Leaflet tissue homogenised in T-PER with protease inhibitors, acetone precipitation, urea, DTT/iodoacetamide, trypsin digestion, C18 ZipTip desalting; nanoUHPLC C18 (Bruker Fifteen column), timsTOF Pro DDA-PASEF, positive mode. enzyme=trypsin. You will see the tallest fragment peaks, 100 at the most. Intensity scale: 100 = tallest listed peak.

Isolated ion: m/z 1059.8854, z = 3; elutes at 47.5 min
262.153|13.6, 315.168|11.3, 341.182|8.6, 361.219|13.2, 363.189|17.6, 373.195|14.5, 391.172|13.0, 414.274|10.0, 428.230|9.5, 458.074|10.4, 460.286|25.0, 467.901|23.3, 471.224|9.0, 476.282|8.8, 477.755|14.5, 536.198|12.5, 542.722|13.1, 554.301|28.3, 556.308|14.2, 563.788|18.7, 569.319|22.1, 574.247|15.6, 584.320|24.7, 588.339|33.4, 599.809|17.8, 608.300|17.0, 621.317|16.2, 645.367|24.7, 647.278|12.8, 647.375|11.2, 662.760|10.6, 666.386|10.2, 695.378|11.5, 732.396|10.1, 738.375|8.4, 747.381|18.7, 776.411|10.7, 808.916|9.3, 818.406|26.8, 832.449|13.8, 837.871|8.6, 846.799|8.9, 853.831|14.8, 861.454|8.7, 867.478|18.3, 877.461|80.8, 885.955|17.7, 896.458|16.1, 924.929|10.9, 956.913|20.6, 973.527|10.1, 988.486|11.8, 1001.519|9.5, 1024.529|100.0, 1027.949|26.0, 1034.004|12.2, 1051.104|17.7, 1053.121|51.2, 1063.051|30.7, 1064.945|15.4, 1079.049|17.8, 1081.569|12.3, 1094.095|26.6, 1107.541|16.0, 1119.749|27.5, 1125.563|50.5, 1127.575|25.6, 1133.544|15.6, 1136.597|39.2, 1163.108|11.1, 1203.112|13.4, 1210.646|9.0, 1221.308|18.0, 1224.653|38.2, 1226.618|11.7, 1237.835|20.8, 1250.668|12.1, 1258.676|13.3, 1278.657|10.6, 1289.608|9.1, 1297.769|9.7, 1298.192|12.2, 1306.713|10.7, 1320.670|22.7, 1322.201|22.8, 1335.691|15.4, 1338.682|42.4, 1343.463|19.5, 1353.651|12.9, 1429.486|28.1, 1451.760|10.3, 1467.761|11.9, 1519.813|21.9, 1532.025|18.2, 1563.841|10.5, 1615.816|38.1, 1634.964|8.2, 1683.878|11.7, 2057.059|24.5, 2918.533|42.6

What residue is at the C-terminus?
Arginine, i.e. R.

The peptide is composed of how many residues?
Its length is 28 residues.

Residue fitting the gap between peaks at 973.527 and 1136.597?
Observed 163.070, residue mass 163.063, matched to tyrosine (Y).

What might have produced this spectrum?
IQDAGVYLLYSQVLFQDVTFTMGQVVSR
Confidence in the match: 99%

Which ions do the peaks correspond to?
y2 = 262.15, y3 = 361.22, y4 = 460.29, y5 = 588.34, y6 = 645.37, y7 = 776.41, y8 = 877.46, y9 = 1024.53, y10 = 1125.56, y11 = 1224.65, b7 = 747.38, b9 = 973.53, b10 = 1136.60, b14 = 1563.84, y10-H2O = 1107.54, y23-NH3 2+ = 1338.68, y26-H2O = 2918.53, internal SQV = 315.17

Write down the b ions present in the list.
b7, b9, b10 and b14.

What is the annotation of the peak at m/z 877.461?
m/z 877.461 is due to y8, that is, the last 8 residues (TMGQVVSR), charge 1+.